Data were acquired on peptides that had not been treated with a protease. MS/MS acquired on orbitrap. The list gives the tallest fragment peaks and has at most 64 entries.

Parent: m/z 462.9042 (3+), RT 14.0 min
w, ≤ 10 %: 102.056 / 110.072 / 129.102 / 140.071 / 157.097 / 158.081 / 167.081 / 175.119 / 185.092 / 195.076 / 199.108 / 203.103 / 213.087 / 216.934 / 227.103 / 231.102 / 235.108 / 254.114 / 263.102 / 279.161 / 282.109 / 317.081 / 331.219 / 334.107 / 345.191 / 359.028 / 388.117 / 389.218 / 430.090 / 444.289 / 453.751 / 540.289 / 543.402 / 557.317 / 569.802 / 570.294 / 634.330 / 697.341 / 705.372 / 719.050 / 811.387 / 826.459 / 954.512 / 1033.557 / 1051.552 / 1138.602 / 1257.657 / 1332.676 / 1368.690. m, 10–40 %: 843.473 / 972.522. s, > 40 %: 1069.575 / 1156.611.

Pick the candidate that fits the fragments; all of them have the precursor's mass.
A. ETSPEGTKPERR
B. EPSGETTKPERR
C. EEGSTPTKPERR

Choice A, ETSPEGTKPERR. The number of matched b and y ions is 9 for A, 6 for B and 5 for C.

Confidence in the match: high, 99%
What each peak is: a1 (102.056), int. SP-CO (157.097), int. SP-H2O (167.081), y1 (175.119), int. SP (185.092), int. PE-CO (199.108), a2 (203.103), b2-H2O (213.087), int. PE (227.103), y4++ (279.161), y2 (331.219), y4-NH3 (540.289), y4 (557.317), y10-H2O++ (569.802), y10-NH3++ (570.294), y7-NH3 (826.459), y7 (843.473), y8-H2O (954.512), y8 (972.522), y9 (1069.575), y10-H2O (1138.602), y10 (1156.611), y11 (1257.657)